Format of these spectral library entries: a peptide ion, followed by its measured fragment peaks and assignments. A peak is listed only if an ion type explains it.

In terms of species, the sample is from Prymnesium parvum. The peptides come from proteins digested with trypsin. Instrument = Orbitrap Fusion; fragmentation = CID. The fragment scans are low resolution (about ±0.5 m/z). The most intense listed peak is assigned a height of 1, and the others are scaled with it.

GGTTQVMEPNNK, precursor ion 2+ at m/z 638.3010
mz: 1129.44 int: 0.146 assignment: b11, mz: 831.31 int: 0.370 assignment: y7, mz: 804.30 int: 0.507 assignment: b8
mz: 786.31 int: 0.176 assignment: b8-H2O, mz: 732.34 int: 0.616 assignment: y6, mz: 675.38 int: 0.169 assignment: b7
mz: 629.18 int: 0.698 assignment: precursor-H2O²⁺, mz: 601.33 int: 0.324 assignment: y5, mz: 544.19 int: 0.234 assignment: b6
mz: 530.76 int: 0.138 assignment: y9²⁺, mz: 526.17 int: 0.124 assignment: b6-H2O, mz: 480.17 int: 0.127 assignment: y8²⁺
mz: 472.33 int: 1.000 assignment: y4, mz: 445.24 int: 0.226 assignment: b5, mz: 427.28 int: 0.125 assignment: b5-H2O
mz: 299.18 int: 0.113 assignment: b4-H2O
Confidence: 99%

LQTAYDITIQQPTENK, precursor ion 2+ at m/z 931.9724
mz: 1621.75 int: 0.147 assignment: y14, mz: 1602.76 int: 0.136 assignment: b14, mz: 1449.73 int: 0.565 assignment: y12
mz: 1286.59 int: 0.377 assignment: y11, mz: 1275.64 int: 0.626 assignment: b11, mz: 1147.50 int: 0.213 assignment: b10
mz: 1058.59 int: 1.000 assignment: y9, mz: 1019.43 int: 0.171 assignment: b9, mz: 1001.55 int: 0.450 assignment: b9-H2O
mz: 957.53 int: 0.598 assignment: y8, mz: 922.91 int: 0.154 assignment: precursor-H2O²⁺, mz: 906.49 int: 0.182 assignment: b8
mz: 844.41 int: 0.691 assignment: y7, mz: 805.56 int: 0.346 assignment: b7, mz: 716.52 int: 0.172 assignment: y12-H2O²⁺ or y6
mz: 699.33 int: 0.374 assignment: y6-NH3, mz: 698.31 int: 0.149 assignment: y6-H2O, mz: 588.31 int: 0.671 assignment: y5
Confidence: 99%

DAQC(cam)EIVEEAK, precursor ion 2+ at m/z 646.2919
mz: 817.39 int: 0.657 assignment: y7, mz: 717.39 int: 0.737 assignment: b6, mz: 575.29 int: 0.795 assignment: y5
mz: 476.31 int: 0.705 assignment: y4, mz: 458.28 int: 0.607 assignment: b4-NH3 or y4-H2O, mz: 347.16 int: 0.575 assignment: y3
mz: 218.12 int: 1.000 assignment: y2
Confidence: 99%

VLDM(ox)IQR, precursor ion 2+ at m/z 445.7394
mz: 791.46 int: 0.069 assignment: y6, mz: 716.31 int: 0.108 assignment: b6, mz: 678.32 int: 1.000 assignment: y5
mz: 588.35 int: 0.063 assignment: b5, mz: 563.35 int: 0.065 assignment: y4, mz: 475.32 int: 0.041 assignment: b4
mz: 436.76 int: 0.190 assignment: precursor-H2O²⁺, mz: 416.27 int: 0.059 assignment: y3, mz: 396.18 int: 0.077 assignment: y6²⁺
mz: 339.69 int: 0.049 assignment: y5²⁺, mz: 328.25 int: 0.058 assignment: b3, mz: 303.19 int: 0.119 assignment: y2
mz: 213.11 int: 0.264 assignment: b2, mz: 185.15 int: 0.344 assignment: a2, mz: 175.06 int: 0.107 assignment: y1
mz: 157.15 int: 0.029 assignment: y1-H2O
Confidence: 98%